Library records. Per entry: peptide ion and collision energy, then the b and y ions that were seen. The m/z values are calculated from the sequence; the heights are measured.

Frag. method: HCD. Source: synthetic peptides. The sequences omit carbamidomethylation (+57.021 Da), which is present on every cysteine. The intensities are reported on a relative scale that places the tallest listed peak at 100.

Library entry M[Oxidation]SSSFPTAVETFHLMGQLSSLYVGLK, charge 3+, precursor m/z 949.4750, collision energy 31
147.113 26 y1
235.075 79 b2
260.197 14 y2
317.218 46 y3
322.107 19 b3
416.287 29 y4
579.350 41 y5
866.498 21 y8
1097.583 14 y20^2
1146.109 100 y21^2
1164.662 39 y11
1295.703 40 y12
1408.787 16 y13
1545.846 16 y14

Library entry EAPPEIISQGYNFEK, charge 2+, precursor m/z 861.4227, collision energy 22
147.113 1 y1
201.087 1 b2
276.155 1 y2
298.140 1 b3
395.193 1 b4
423.224 1 y3
524.235 1 b5
537.267 1 y4
637.319 2 b6
700.330 1 y5
712.856 1 y12^2
750.403 2 b7
757.352 2 y6
761.383 100 y13^2
796.901 1 y14^2
837.435 1 b8
885.410 1 y7
965.494 1 b9
972.442 6 y8
1022.515 1 b10
1085.526 5 y9
1185.579 1 b11
1198.610 2 y10
1327.653 1 y11
1424.706 3 y12
1446.690 1 b13
1521.758 1 y13
1575.733 1 b14

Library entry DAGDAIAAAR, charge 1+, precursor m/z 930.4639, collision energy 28
175.119 21 y1
187.071 1 b2
244.093 1 b3
246.156 2 y2
317.193 4 y3
359.120 4 b4
388.230 3 y4
430.157 16 b5
501.314 2 y5
543.241 9 b6
572.352 100 y6
614.278 9 b7
685.315 6 b8
687.378 2 y7
744.400 2 y8
756.352 3 b9
815.437 73 y9

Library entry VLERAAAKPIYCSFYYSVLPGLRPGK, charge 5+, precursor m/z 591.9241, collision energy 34
147.113 13 y1
153.101 2 y4^3
204.134 4 y2
213.160 12 b2
242.154 4 y7^3
301.187 4 y3
362.727 48 y7^2
419.269 9 y8^2
457.288 2 y4
468.803 2 y9^2
512.319 8 y10^2
525.327 4 b10^2
593.851 5 y11^2
606.859 5 b11^2
627.394 16 y6
640.378 7 b6
686.874 6 b12^2
711.415 12 b7
724.446 100 y7
730.390 9 b13^2
796.424 4 y21^3
803.924 7 b14^2
837.531 14 y8
839.510 9 b8
885.456 5 b15^2
1023.631 5 y10

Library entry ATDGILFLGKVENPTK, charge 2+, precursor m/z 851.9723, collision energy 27
147.113 9 y1
173.092 7 b2
248.160 4 y2
288.119 4 b3
345.140 48 b4
345.213 46 y3
458.225 39 b5
459.256 28 y4
493.287 4 y9^2
566.822 6 y10^2
571.309 22 b6
588.299 17 y5
623.364 36 y11^2
679.906 5 y12^2
687.367 21 y6
708.417 38 y13^2
718.377 22 b7
765.930 17 y14^2
778.920 1 b15^2
815.462 16 y7
816.454 13 y15^2
831.461 14 b8
872.484 100 y8
888.483 2 b9
985.568 62 y9
1016.578 2 b10
1115.646 10 b11
1132.636 73 y10
1244.688 12 b12
1245.720 70 y11
1358.731 16 b13
1415.826 3 y13
1530.853 4 y14
1556.832 2 b15

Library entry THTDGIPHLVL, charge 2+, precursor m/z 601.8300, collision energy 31
132.102 14 y1
231.170 5 y2
239.114 63 b2
340.162 7 b3
430.206 100 b8^2
486.749 39 b9^2
512.210 5 b5
536.283 6 b10^2
578.366 21 y5
625.294 35 b6
722.347 17 b7
859.406 11 b8
964.546 14 y9

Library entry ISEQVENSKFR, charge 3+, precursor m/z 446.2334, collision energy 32
175.119 34 y1
201.123 23 b2
269.161 2 y4^2
322.187 26 y2
326.182 7 y5^2
390.704 12 y6^2
440.238 21 y7^2
450.282 14 y3
458.225 2 b4
504.267 16 y8^2
508.256 1 b9^2
537.314 30 y4
568.788 8 y9^2
612.304 39 y10^2
651.357 59 y5
780.400 100 y6
879.468 73 y7
1007.527 23 y8

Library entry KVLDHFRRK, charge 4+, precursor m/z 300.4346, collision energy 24
248.486 28 y5^3
303.695 28 y4^2
324.523 14 y7^3
351.542 5 b8^3
357.545 22 y8^3
372.225 47 y5^2
429.738 72 y6^2
486.280 100 y7^2

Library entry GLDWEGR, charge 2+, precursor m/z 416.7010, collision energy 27
171.113 26 b2
175.119 2 y1
232.140 15 y2
286.140 7 b3
331.648 2 y5^2
361.183 21 y3
388.190 1 y6^2
472.219 1 b4
547.262 42 y4
662.289 100 y5